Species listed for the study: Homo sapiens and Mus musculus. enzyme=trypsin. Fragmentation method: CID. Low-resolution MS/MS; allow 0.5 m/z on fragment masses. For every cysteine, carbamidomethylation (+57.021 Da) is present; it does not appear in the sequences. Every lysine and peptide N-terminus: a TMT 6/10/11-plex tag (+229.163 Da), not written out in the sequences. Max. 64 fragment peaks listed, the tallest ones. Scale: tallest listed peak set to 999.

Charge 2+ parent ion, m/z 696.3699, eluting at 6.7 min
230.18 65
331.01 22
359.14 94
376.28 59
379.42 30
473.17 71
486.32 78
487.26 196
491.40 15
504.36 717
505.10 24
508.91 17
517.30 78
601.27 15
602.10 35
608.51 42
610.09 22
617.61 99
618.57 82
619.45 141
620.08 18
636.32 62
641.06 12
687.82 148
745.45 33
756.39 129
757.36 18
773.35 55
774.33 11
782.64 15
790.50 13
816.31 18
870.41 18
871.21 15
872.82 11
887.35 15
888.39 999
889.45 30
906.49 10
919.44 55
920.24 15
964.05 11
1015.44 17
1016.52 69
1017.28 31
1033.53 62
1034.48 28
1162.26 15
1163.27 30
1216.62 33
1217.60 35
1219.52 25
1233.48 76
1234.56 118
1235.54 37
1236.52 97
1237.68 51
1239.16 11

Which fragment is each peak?
376.28 y1; 504.36 y2; 619.45 y3; 756.39 y4; 919.44 y5; 1033.53 y6; 517.30 y6 2+; 359.14 b1; 473.17 b2; 636.32 b3; 773.35 b4; 888.39 b5; 486.32 y2-H2O; 487.26 y2-NH3; 870.41 b5-H2O; 745.45 a4; 757.36 y4 M+1; 774.33 b4 M+1; 889.45 b5 M+1; 1034.48 y6 M+1

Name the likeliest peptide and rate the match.
ENYHDQK
Reliability: 99%

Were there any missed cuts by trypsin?
The peptide contains none.

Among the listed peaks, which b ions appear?
b1, b2, b3, b4 and b5.